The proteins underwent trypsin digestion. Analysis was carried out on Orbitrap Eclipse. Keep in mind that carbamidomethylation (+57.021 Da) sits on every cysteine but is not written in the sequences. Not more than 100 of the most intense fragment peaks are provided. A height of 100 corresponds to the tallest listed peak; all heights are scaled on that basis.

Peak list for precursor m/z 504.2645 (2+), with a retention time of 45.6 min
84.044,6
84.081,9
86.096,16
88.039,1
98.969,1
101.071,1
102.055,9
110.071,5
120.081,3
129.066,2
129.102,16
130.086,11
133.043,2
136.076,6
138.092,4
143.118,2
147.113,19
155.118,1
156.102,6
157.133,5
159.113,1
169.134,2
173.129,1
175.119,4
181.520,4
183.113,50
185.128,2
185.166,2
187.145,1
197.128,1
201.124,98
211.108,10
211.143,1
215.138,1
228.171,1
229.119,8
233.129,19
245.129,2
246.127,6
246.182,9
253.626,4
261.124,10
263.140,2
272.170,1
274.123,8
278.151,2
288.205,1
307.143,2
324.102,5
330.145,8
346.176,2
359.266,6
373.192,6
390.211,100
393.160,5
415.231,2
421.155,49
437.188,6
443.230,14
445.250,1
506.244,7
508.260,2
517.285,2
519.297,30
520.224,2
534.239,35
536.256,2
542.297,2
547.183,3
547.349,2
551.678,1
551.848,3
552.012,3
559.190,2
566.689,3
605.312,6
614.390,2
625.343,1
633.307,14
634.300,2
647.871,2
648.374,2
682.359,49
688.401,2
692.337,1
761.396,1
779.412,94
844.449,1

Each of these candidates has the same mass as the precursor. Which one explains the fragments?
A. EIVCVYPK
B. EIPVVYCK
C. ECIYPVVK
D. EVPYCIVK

Which one? D, EVPYCIVK. Matches (b and y ions) = 1 for A, 2 for B, 2 for C and 8 for D.

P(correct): 0.99
Labelled peaks: 84.044 -> immonium E-H2O, 84.081 -> immonium K-NH3, 86.096 -> immonium L/I, 102.055 -> a1, 129.102 -> y1-H2O, 130.086 -> y1-NH3, 133.043 -> immonium C(cam), 136.076 -> immonium Y, 147.113 -> y1, 169.134 -> internal VP-CO, 197.128 -> internal VP, 201.124 -> a2, 211.108 -> b2-H2O, 228.171 -> y2-H2O, 229.119 -> b2, 233.129 -> internal PY-CO, 246.127 -> internal CI-CO, 246.182 -> y2, 261.124 -> internal PY, 274.123 -> internal CI, 324.102 -> internal YC, 359.266 -> y3, 373.192 -> internal CIV, 390.211 -> y6++, 421.155 -> internal PYC, 437.188 -> internal YCI, 519.297 -> y4, 520.224 -> internal VPYC, 534.239 -> internal PYCI, 536.256 -> internal YCIV, 633.307 -> internal PYCIV, 682.359 -> y5, 779.412 -> y6